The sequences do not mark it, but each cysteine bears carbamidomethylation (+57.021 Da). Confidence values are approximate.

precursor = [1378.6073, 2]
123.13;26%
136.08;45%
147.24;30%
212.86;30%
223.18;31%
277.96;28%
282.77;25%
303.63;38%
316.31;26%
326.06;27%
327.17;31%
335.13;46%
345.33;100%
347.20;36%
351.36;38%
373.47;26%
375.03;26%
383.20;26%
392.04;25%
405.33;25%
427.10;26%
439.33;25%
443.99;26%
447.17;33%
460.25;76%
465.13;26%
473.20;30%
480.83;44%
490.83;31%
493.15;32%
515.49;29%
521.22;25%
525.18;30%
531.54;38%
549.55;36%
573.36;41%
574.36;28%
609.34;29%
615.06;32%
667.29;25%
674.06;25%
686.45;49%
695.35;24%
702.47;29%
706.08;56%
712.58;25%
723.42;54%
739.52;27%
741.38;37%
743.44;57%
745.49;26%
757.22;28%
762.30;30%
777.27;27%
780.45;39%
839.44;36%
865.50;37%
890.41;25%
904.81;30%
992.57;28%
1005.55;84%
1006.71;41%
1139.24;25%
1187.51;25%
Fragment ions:
y1 147.24
y3 345.33
y4 460.25
y5 573.36
y6 686.45
y7 743.44
y8 890.41
y9 1005.55
y15 2+ 865.50
b3 335.13
b4 392.04
b4-NH3 375.03
Y immonium 136.08
y9 M+1 1006.71
ID: GNYGYNAATDEYGDM(+15.99)IDFGILDPTK
Posterior probability: 90%
Modified residues: oxidation on M15
Chemical formula: C121H174N28O44S
Share of listed intensity explained: 31%
Bonds covered: 11 of 24

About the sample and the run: Species: Buchnera aphidicola str. APS (Acyrthosiphon pisum). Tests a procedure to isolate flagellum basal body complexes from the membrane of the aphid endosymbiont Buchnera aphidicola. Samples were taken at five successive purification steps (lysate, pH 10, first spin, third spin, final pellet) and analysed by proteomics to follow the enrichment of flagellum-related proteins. Sample conditions: strain: APS (symbiont of Acyrthosiphon pisum); material: Buchnera cells isolated from pea aphids; host: Acyrthosiphon pisum line LSR1, 4th instar. Enzyme: trypsin. Analysis was carried out on Orbitrap Fusion. Fragment masses are of low resolution, good to about 0.5 m/z.